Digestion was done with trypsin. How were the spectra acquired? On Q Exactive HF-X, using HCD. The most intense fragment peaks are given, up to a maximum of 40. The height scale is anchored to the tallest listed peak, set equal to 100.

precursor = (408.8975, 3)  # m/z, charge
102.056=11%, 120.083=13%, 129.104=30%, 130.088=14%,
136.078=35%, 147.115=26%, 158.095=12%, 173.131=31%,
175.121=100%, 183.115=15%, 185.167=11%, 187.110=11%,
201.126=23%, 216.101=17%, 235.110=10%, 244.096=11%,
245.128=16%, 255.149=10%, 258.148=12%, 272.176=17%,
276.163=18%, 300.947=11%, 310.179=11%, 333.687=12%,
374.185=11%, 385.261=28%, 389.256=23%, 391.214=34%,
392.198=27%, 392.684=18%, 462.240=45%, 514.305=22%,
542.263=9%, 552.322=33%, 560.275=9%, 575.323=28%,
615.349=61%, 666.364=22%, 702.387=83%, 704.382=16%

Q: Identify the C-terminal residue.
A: R = arginine.

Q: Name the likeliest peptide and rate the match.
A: KSDGATLYITR
Conf.: confident, 99%
Other possibilities: none close

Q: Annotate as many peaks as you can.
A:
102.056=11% unassigned, 120.083=13% unassigned, 129.104=30% unassigned, 130.088=14% unassigned,
136.078=35% imm Y, 147.115=26% unassigned, 158.095=12% y1-NH3, 173.131=31% unassigned,
175.121=100% y1, 183.115=15% unassigned, 185.167=11% unassigned, 187.110=11% unassigned,
201.126=23% unassigned, 216.101=17% unassigned, 235.110=10% unassigned, 244.096=11% int DGA,
245.128=16% unassigned, 255.149=10% unassigned, 258.148=12% unassigned, 272.176=17% unassigned,
276.163=18% unassigned, 300.947=11% unassigned, 310.179=11% unassigned, 333.687=12% unassigned,
374.185=11% unassigned, 385.261=28% unassigned, 389.256=23% y3, 391.214=34% unassigned,
392.198=27% unassigned, 392.684=18% unassigned, 462.240=45% unassigned, 514.305=22% unassigned,
542.263=9% b6-H2O, 552.322=33% y4, 560.275=9% b6, 575.323=28% unassigned,
615.349=61% unassigned, 666.364=22% unassigned, 702.387=83% unassigned, 704.382=16% unassigned